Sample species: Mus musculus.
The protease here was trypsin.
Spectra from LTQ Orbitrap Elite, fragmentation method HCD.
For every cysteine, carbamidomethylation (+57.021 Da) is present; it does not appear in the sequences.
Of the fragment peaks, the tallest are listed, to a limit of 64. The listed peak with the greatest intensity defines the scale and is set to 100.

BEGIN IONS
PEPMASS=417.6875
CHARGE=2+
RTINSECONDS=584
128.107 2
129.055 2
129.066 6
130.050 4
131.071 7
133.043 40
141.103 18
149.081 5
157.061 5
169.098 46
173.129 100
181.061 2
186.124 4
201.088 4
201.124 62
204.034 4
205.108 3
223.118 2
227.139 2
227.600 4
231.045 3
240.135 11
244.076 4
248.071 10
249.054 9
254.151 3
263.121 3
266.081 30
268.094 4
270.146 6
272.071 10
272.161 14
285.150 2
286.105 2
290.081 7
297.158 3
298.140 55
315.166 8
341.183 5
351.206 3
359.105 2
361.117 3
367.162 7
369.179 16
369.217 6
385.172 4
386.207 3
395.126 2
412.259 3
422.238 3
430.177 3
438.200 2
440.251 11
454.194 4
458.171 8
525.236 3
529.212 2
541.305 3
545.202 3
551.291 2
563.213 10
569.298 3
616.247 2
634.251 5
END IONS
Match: SLAPAECS [98%]
Mods: only the fixed ones
Calculated mass: 833.3589 Da
Bonds covered: 5 of 7
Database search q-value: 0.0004
Order not fixed by the main ion series: S1-L2, C7-S8
Annotation:
m/z 173.129: a2
m/z 201.124: b2
m/z 298.140: internal-PAE
m/z 169.098: internal-AP
m/z 133.043: immonium C(cam)
m/z 266.081: y2
m/z 141.103: internal-AP-CO
m/z 369.179: internal-APAE
m/z 272.161: b3
m/z 240.135: internal-APA
m/z 440.251: b5
m/z 272.071: internal-EC-H2O
m/z 563.213: y5
m/z 248.071: y2-H2O
m/z 458.171: internal-PAEC
m/z 290.081: internal-EC
m/z 369.217: b4
m/z 634.251: y6
m/z 201.088: internal-AE
m/z 361.117: internal-AEC
m/z 254.151: b3-H2O
m/z 545.202: y5-H2O
m/z 422.238: b5-H2O
m/z 569.298: b6
m/z 351.206: b4-H2O
m/z 412.259: a5
m/z 616.247: y6-H2O
m/z 395.126: y3